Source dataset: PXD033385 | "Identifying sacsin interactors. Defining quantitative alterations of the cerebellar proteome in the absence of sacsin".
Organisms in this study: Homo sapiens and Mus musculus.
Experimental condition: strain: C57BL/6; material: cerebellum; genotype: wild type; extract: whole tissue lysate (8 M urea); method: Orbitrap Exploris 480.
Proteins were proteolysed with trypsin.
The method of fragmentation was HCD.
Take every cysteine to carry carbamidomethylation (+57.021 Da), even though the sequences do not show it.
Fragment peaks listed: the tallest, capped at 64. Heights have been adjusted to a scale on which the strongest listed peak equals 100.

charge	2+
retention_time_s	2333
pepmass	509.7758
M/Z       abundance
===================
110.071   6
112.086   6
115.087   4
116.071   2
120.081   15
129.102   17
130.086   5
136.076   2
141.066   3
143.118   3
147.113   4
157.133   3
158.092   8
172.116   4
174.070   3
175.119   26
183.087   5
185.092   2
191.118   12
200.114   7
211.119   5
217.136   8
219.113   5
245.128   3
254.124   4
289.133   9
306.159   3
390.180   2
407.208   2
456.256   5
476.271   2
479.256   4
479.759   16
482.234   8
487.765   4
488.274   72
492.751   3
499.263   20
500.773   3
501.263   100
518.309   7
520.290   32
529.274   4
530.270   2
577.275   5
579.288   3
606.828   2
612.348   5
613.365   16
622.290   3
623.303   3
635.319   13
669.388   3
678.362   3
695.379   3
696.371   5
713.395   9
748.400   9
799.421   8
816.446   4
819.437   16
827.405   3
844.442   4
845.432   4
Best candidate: [+43.0058]-RALDLTMR
Probability correct: 0.90
Mods: carbamylation on the N-terminus | Calculated monoisotopic mass: 1017.5389 Da | Matched intensity: 52% | Cleavages seen: 7 of 7 | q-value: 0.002 | Protein: Cytochrome b-c1 complex subunit 7 (Uqcrb, Q9D855) | Residues: 65-72
Assignments: 112.09 [R-NH3 immonium], 158.09 [y1-NH3], 175.12 [y1], 200.11 [b1], 254.12 [b2-NH3], 289.13 [y2-NH3], 306.16 [y2], 390.18 [y3-NH3], 407.21 [y3], 482.23 [b4-NH3], 499.26 [b4], 500.77 [prec-H2O(2+)], 501.26 [prec-NH3(2+)], 520.29 [y4], 612.35 [b5], 635.32 [y5], 695.38 [b6-H2O], 696.37 [b6-NH3], 713.40 [b6], 748.40 [y6], 816.45 [a7], 819.44 [y7], 827.41 [b7-NH3], 844.44 [b7]